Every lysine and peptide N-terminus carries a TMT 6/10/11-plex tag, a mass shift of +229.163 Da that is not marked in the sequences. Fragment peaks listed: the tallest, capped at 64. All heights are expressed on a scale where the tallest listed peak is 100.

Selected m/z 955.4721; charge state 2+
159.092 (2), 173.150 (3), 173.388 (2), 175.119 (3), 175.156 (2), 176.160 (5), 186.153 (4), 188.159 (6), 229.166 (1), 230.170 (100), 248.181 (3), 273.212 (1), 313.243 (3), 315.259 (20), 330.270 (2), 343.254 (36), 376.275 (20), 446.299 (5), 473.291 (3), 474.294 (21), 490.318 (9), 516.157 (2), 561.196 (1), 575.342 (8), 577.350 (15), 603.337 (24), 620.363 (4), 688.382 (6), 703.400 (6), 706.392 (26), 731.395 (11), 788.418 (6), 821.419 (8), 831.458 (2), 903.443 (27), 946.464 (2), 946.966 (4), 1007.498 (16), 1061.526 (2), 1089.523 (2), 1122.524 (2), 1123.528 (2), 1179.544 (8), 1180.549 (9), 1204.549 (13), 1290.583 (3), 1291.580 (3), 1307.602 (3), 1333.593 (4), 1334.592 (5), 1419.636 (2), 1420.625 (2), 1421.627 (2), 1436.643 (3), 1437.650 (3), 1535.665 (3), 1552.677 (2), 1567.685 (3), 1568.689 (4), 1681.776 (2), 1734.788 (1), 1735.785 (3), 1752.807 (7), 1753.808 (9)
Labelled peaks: y1 (376.275); y2 (490.318); y3 (577.350); y4 (706.392); y5 (821.419); y6 (1007.498); y7 (1122.524); y8 (1179.544); y9 (1307.602); y10 (1436.643); y11 (1567.685); b1 (343.254); b2 (474.294); b3 (603.337); b4 (731.395); b5 (788.418); b6 (903.443); b7 (1089.523); b8 (1204.549); b9 (1333.593); b10 (1420.625); y2-NH3 (473.291); y4-H2O (688.382); y9-NH3 (1290.583); a1 (315.259); a2 (446.299); a3 (575.342); a4 (703.400); a7 (1061.526); precursor-H2O++ (946.464); precursor-NH3++ (946.966); W immonium (159.092); whole tag (230.170); y7 isotope (1123.528); y8 isotope (1180.549); y9-NH3 isotope (1291.580); b9 isotope (1334.592); b10 isotope (1421.627); y10 isotope (1437.650); y11 isotope (1568.689)
Likeliest peptide: LMEQGDWDESNK
Chance of being right: 99%
Could also be: -
Modified residues: only the fixed ones
Chemical formula: C76[13C]8H130N18[15N]2O28S
Error: +0.2 ppm
Matched intensity: 86%
Bond coverage: 11 of 11
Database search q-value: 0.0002
Protein: Oxysterol-binding protein (Osbp, O18397)
Species: Drosophila melanogaster
Observed mass: 1908.930 Da

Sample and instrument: Organism(s): Drosophila melanogaster. Sample conditions: run type: fraction series; strain: w1118; material: thorax (skeletal muscle), male; mixed conditions: age 1 week and 8 weeks; fraction: 9. The proteins had been digested by trypsin. Acquisition details: instrument Orbitrap Fusion, fragmentation HCD.